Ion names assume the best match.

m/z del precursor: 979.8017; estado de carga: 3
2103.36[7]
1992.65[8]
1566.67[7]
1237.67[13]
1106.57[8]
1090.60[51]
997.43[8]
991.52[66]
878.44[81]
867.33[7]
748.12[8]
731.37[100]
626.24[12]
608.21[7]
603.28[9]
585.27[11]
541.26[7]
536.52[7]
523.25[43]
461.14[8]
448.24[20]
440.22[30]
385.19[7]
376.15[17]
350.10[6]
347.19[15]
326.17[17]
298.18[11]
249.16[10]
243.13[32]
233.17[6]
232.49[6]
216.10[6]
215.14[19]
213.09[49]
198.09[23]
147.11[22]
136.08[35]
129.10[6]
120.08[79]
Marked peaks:
120.08  imm(F)
129.10  y1-H2O
136.08  imm(Y)
147.11  y1
198.09  NT-H2O internal
213.09  PD internal
215.14  a2
216.10  NT internal
243.13  b2
326.17  PDL internal
347.19  y3
350.10  SDM[+15.9949] internal
376.15  YPD internal
385.19  PWT internal
440.22  YLY internal
448.24  y4
541.26  PDLNT internal
585.27  PWTAE internal
731.37  y6
878.44  y7
991.52  y8
997.43  b8
1090.60  y9
1237.67  y10
Leading candidate: IEESDM[+15.9949]YLYPDLNTFVIFPWTAEK (confidence 90%)
Elemental formula: C138H197N27O42S; Calculated monoisotopic mass: 2936.3830 Da; Share of listed intensity explained: 81%; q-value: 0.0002; Order not fixed by the main ion series: I1-E2, E3-L8, Y9-T14, P19-W20, A22-E23

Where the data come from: This sample is of Bacillus subtilis subsp. subtilis str. 168 origin. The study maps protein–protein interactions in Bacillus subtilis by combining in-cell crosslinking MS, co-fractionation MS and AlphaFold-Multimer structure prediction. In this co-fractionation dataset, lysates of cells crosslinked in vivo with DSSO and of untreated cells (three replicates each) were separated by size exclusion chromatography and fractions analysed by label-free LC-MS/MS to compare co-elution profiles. The digestion used trypsin. The experiment used Q Exactive as its mass spectrometer.